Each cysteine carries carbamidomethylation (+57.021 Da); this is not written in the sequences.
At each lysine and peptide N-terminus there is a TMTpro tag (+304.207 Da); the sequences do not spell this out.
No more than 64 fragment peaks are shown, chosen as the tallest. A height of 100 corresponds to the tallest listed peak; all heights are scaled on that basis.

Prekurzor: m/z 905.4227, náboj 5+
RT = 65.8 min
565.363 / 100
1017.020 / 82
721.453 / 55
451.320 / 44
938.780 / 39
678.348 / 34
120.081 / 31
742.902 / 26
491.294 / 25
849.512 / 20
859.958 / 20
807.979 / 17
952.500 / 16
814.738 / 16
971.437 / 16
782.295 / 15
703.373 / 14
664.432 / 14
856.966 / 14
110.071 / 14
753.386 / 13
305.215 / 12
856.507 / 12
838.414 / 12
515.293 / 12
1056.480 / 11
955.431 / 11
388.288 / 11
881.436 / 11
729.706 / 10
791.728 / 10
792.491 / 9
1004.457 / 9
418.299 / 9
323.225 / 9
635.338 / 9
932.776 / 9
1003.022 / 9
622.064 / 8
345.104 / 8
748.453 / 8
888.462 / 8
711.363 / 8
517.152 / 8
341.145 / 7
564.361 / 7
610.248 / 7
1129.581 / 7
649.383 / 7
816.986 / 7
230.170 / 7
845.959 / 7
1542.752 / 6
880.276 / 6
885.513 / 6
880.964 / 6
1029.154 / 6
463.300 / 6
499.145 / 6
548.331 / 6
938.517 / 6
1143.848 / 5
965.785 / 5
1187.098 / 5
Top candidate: WPDVARPPFNPHGGAEPGADS(ph)AEGDVGDGDGDFGAGVNK
Probability: 0.99
Theoretical neutral mass: 4522.0748 Da; Mass error: +0.5 ppm; Share of listed intensity explained: 66%; Cleavages seen: 19 of 38; Protein match: Matrix metalloproteinase-15 (MMP15, P51511); Location: 569-607; Precursor neutral mass: 4522.077 Da
Annotation: 110.07 imm(H); 120.08 imm(F); 305.22 whole tag; 341.15 internal-PGAD; 345.10 internal-GDGD; 451.32 y1; 463.30 a1; 491.29 b1; 515.29 b6++; 548.33 y2-NH3; 565.36 y2; 635.34 b15+++; 664.43 y3; 678.35 b16+++; 703.37 b3; 721.45 y4; 729.71 b18+++; 742.90 b10++; 753.39 b19+++; 791.73 b20+++; 792.49 y5; 849.51 y6; 859.96 b12++; 888.46 b13++; 952.50 b15++; 971.44 b25+++; 1004.46 b26+++; 1017.02 b16++; 1129.58 b19++; 1187.10 b20++

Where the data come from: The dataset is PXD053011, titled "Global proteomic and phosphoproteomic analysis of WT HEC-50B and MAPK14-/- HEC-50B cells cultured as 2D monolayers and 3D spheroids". Species of origin: Homo sapiens. Sample details: strain: HEC-50B; material: cells; time: 12 days culture; extract: phosphopeptides (Fe-NTA enrichment); mixed conditions: wild type and MAPK14 knockout, 2D monolayer and 3D spheroid; fraction: 4. The digesting enzyme was trypsin. Peptides were fragmented with HCD and the spectra were recorded on Orbitrap Exploris 480.